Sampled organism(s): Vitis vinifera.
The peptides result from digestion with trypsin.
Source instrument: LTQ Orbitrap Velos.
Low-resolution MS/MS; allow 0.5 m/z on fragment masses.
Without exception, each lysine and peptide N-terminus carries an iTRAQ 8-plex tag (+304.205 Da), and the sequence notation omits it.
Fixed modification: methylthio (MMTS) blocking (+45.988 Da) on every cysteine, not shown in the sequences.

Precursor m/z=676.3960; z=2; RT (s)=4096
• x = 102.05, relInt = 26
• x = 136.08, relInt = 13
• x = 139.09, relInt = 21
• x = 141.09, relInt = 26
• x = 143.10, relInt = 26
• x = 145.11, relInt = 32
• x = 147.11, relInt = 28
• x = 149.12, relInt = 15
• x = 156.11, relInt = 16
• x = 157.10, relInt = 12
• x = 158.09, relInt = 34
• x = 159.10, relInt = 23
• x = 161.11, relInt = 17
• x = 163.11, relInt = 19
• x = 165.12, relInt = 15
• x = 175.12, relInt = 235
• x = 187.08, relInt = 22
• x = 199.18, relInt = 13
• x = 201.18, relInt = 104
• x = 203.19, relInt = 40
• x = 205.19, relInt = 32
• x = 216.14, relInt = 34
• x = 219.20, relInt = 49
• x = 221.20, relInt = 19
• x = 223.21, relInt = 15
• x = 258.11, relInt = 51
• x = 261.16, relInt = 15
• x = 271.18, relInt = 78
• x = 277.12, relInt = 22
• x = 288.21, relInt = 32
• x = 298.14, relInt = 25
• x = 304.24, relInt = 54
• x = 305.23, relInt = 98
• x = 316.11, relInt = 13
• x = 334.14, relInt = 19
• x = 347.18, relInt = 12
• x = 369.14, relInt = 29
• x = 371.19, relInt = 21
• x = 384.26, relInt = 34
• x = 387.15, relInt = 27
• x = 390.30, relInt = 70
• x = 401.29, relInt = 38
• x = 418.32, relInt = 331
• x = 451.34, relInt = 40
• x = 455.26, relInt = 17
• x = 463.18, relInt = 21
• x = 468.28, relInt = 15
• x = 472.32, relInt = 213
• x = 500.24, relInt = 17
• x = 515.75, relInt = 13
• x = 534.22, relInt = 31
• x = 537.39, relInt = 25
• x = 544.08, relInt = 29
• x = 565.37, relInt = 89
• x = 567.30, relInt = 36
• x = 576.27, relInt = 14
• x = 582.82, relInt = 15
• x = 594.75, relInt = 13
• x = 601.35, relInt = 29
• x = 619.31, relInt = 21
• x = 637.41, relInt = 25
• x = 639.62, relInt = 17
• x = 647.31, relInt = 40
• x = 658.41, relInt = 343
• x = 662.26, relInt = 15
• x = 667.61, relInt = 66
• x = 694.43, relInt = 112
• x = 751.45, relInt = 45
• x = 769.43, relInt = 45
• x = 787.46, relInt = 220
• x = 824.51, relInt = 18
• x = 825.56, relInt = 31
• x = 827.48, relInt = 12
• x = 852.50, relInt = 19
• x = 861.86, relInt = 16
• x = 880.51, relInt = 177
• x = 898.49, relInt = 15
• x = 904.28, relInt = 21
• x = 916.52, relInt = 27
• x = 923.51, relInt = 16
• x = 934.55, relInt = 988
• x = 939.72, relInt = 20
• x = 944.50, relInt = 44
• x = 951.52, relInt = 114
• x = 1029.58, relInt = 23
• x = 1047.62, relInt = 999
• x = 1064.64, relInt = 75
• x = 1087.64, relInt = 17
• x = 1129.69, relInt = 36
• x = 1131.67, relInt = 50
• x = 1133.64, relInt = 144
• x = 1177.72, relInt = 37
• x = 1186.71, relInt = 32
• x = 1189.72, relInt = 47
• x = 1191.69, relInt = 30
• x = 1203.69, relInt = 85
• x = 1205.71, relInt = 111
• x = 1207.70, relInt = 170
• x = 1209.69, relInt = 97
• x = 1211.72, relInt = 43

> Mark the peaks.
y1 +R at 175.12, y2 +L at 288.21, y3 +L at 401.29, y4 +A at 472.32, y5 +E at 601.35, y6 +G at 658.41, y7 +E at 787.46, y8 +F at 934.55, b1 +I at 418.32, b2 +F at 565.37, b3 +E at 694.43, b4 +G at 751.45, b5 +E at 880.51, b6 +A at 951.52, b7 +L at 1064.64, b8 +L at 1177.72, y1-NH3 at 158.09, y2-NH3 at 271.18, y3-NH3 at 384.26, y7-H2O at 769.43, y8-H2O at 916.52, b7-NH3 at 1047.62, a1 at 390.30, a2 at 537.39

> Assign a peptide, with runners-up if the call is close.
{"IFEGEALLR": "secure"}

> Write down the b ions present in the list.
b1, b2, b3, b4, b5, b6, b7 and b8.

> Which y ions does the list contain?
y1, y2, y3, y4, y5, y6, y7 and y8.

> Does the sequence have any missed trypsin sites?
Missed sites: 0.

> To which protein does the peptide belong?
40S ribosomal protein S9-2 (RPS9C_0, A0A438HD47), residues 72 to 80 (shared; other genes: 6).